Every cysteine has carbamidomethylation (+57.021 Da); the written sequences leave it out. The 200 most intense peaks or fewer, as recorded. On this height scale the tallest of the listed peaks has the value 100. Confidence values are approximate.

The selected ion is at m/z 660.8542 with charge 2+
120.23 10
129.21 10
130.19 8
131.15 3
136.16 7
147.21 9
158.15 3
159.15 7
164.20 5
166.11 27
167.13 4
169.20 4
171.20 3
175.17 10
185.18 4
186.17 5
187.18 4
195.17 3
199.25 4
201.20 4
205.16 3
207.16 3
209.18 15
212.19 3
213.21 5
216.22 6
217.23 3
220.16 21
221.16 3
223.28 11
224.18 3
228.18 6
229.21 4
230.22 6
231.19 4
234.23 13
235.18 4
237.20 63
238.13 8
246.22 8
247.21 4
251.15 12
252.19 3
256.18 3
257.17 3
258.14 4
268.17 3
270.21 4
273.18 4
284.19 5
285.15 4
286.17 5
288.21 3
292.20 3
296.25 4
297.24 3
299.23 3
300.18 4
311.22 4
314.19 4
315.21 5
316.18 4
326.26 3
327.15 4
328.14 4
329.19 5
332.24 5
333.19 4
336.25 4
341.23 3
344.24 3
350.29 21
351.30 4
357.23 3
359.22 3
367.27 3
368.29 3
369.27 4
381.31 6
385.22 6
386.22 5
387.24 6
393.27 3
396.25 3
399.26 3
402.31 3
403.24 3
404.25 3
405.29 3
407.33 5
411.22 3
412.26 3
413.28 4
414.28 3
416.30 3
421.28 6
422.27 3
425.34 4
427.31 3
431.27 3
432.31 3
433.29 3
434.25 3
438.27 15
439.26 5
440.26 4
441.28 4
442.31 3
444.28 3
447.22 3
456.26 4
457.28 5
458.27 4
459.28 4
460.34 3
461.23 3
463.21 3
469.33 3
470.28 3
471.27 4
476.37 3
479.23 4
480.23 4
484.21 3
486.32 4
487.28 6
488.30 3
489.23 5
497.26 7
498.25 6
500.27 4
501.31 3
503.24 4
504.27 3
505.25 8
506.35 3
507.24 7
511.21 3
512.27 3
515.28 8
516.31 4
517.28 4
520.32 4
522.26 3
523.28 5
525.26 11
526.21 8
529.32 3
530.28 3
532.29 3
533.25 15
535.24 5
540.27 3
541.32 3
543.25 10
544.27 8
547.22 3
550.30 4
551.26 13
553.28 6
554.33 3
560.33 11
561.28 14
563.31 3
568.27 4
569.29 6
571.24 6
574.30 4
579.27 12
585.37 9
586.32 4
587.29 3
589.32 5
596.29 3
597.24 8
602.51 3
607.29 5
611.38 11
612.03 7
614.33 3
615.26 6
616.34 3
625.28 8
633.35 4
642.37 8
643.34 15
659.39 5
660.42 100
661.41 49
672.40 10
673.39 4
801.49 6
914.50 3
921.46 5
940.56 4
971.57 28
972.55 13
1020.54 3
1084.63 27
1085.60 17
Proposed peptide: VHLGLESFGFSK (0.99)
Elemental formula: C62H93N15O17
Matched intensity: 24%
Protein's organism: Trypanosoma brucei
Precursor neutral mass: 1319.694 Da
Residues the ladder does not order: none
Matched peaks: 120.23 = immonium F, 147.21 = y1, 209.18 = a2, 216.22 = y2-H2O, 234.23 = y2, 237.20 = b2, 332.24 = b3-H2O, 350.29 = b3, 351.30 = b3 M+1, 381.31 = y3, 407.33 = b4, 421.28 = y4-NH3, 438.27 = y4, 439.26 = y4 M+1, 520.32 = b5, 585.37 = y5, 586.32 = y5 M+1, 611.38 = y11 2+, 672.40 = y6, 673.39 = y6 M+1, 801.49 = y7, 914.50 = y8, 940.56 = b9, 971.57 = y9, 972.55 = y9 M+1, 1084.63 = y10, 1085.60 = y10 M+1

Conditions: In terms of species, the sample is from Trypanosoma brucei. Sample details: strain: procyclic form 29-13; material: mitochondrial extract; extract: streptavidin pulldown of biotinylated proteins; genotype: RESC8-TurboID, RESC14 RNAi. Enzyme: trypsin. Fragmentation: HCD; instrument: Orbitrap Fusion Lumos. MS2 resolution: low (0.5 m/z tolerance).